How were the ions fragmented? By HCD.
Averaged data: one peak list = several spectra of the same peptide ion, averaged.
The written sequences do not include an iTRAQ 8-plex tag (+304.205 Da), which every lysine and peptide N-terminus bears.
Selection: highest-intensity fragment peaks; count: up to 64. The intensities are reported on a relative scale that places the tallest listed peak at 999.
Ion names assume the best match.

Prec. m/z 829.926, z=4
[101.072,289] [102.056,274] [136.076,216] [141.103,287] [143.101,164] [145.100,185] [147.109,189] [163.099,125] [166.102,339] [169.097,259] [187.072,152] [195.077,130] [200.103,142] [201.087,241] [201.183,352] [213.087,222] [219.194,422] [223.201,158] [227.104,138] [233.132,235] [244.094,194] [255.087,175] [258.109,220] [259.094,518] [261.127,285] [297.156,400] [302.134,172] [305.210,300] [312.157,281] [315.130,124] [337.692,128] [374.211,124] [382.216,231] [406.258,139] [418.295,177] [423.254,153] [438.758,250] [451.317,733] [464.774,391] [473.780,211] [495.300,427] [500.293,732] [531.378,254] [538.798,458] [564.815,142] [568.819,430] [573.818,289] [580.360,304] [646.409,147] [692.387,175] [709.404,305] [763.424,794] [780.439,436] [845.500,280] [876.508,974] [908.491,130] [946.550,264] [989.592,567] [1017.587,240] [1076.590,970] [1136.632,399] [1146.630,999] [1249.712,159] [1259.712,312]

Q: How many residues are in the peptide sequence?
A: 27 residues long.

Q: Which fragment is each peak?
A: {"b6": 876.508, "y7": 1076.590, "b5": 763.424, "y1": 451.317, "b7": 989.592, "y7^2": 538.798, "y4": 780.439, "internal PAQ": 297.156, "b8": 1136.632, "y3": 709.404, "y2": 580.360, "cleaved tag": 305.210, "imm Q": 101.072, "imm E": 102.056, "internal AAD": 258.109, "internal ADG": 244.094, "b4": 692.387, "b9": 1249.712, "internal GAA": 200.103, "b1": 406.258, "y5": 908.491, "internal ADGA": 315.130, "internal LIM(ox)": 374.211}

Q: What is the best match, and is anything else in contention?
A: TQTGALIM(ox)IFDSADGAADAAPAQAEEK [secure]

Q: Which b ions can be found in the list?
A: b1, b4, b5, b6, b7, b8 and b9.